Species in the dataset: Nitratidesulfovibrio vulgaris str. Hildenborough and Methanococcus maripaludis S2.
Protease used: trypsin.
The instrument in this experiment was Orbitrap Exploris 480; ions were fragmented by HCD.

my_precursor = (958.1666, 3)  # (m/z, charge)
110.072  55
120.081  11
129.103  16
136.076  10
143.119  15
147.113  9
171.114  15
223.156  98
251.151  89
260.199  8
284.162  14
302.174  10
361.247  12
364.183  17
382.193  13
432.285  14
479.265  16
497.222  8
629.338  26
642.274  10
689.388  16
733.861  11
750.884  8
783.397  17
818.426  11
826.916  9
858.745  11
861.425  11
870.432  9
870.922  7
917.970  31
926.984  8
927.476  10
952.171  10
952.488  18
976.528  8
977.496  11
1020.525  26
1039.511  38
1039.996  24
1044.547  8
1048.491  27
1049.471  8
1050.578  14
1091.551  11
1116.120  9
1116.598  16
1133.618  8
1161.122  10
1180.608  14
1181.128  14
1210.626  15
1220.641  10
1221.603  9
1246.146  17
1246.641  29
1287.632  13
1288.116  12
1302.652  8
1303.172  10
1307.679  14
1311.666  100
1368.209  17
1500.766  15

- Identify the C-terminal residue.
  Lysine, symbol K.

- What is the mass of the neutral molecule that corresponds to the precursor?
  The expression (m/z − 1.00728) × 3 evaluates to 2871.478 Da.

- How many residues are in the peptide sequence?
  Length: 26 residues.

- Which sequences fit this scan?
  HIMMEMPRPVLMVSSLTTEGAEATLK
Assignment confidence: 90%

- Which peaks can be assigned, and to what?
  147.113 y1, 260.199 y2, 361.247 y3, 432.285 y4, 689.388 y7, 818.426 y8, 1020.525 y10, 1133.618 y11, 1220.641 y12, 1307.679 y13, 1050.578 y20++, 1180.608 y22++, 1246.146 y23++, 1311.666 y24++, 1368.209 y25++, 251.151 b2, 382.193 b3, 642.274 b5, 733.861 b12++, 783.397 b13++, 826.916 b14++, 870.432 b15++, 926.984 b16++, 977.496 b17++, 129.103 y1-H2O, 1116.598 y11-NH3, 1302.652 y24-H2O++, 364.183 b3-H2O, 861.425 b15-H2O++, 917.970 b16-H2O++, 223.156 a2, 952.488 prec-NH3+++, 284.162 int(SLT-H2O), 302.174 int(SLT), 110.072 immonium H, 1246.641 y23++ isotope

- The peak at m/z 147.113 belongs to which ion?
  What appears at m/z 147.113 is y1, namely the last residue (K), charge 1+.

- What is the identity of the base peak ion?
  The ion at m/z 1311.666 is y24++, corresponding to the last 24 residues (MMEMPRPVLMVSSLTTEGAEATLK), charge 2+.

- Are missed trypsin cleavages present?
  Zero.

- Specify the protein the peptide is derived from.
  Protein-glutamate methylesterase/protein-glutamine glutaminase 2 (cheB2, P62637, Nitratidesulfovibrio vulgaris), residues 68 to 93.